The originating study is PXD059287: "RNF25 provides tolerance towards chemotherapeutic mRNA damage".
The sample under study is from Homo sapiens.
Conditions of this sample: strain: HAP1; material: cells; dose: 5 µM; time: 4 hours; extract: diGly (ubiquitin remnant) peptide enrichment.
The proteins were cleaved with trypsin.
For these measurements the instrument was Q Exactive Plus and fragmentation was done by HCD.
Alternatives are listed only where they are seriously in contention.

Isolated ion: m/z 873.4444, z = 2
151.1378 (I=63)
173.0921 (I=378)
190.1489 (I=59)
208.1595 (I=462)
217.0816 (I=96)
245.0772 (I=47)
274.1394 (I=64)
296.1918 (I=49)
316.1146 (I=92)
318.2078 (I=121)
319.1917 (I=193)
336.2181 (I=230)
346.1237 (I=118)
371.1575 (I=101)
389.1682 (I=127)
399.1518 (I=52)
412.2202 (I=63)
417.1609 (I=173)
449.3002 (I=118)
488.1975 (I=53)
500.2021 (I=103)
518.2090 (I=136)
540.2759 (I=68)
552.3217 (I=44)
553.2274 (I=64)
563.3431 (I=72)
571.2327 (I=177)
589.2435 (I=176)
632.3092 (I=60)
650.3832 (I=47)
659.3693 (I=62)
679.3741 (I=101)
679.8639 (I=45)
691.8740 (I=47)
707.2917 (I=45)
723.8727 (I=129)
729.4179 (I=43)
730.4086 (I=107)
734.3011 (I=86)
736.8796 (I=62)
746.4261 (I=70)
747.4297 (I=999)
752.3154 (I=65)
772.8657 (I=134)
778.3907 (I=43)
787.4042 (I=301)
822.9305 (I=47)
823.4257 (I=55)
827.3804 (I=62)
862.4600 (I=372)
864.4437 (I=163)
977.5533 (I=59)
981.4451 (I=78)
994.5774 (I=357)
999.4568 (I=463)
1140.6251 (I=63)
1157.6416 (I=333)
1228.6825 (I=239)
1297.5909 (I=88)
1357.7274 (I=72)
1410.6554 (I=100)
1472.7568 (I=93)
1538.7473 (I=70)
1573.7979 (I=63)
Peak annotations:
m/z 151.1378: y1
m/z 208.1595: y2
m/z 336.2181: y3
m/z 449.3002: y4
m/z 563.3431: y5
m/z 650.3832: y6
m/z 747.4297: y7
m/z 862.4600: y8
m/z 994.5774: y9
m/z 1157.6416: y10
m/z 1228.6825: y11
m/z 1357.7274: y12
m/z 679.3741: y12 2+
m/z 1472.7568: y13
m/z 736.8796: y13 2+
m/z 1573.7979: y14
m/z 787.4042: y14 2+
m/z 822.9305: y15 2+
m/z 173.0921: b2
m/z 274.1394: b3
m/z 389.1682: b4
m/z 518.2090: b5
m/z 589.2435: b6
m/z 752.3154: b7
m/z 999.4568: b9
m/z 1297.5909: b12
m/z 1410.6554: b13
m/z 1538.7473: b14
m/z 190.1489: y2-H2O
m/z 318.2078: y3-H2O
m/z 319.1917: y3-NH3
m/z 729.4179: y7-H2O
m/z 730.4086: y7-NH3
m/z 977.5533: y9-NH3
m/z 1140.6251: y10-NH3
m/z 778.3907: y14-H2O 2+
m/z 371.1575: b4-H2O
m/z 500.2021: b5-H2O
m/z 571.2327: b6-H2O
m/z 734.3011: b7-H2O
m/z 981.4451: b9-H2O
m/z 864.4437: precursor-H2O 2+
m/z 217.0816: internal-TD
m/z 245.0772: internal-DE
m/z 296.1918: internal-YK[Label:2H(4)]
m/z 316.1146: internal-DEA
m/z 346.1237: internal-TDE
m/z 412.2202: internal-PSNL
m/z 417.1609: internal-ATDE
m/z 540.2759: internal-PSNLQ
m/z 823.4257: y15 2+ isotope
First choice: TATDEAYK[Label:2H(4)]DPSNLQGK[Label:2H(4)]
Certainty: 99%
Modifications: a SILAC label on K8 and a SILAC label on K16
Formula: C73H108[2H]8N20O29
Calculated monoisotopic mass: 1744.8719 Da
Precursor mass error: +1.3 ppm
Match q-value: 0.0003
Protein match: Spectrin alpha chain, non-erythrocytic 1 (SPTAN1, Q13813)
Protein positions: 595-610
Species: Homo sapiens
Observed mass: 1744.874 Da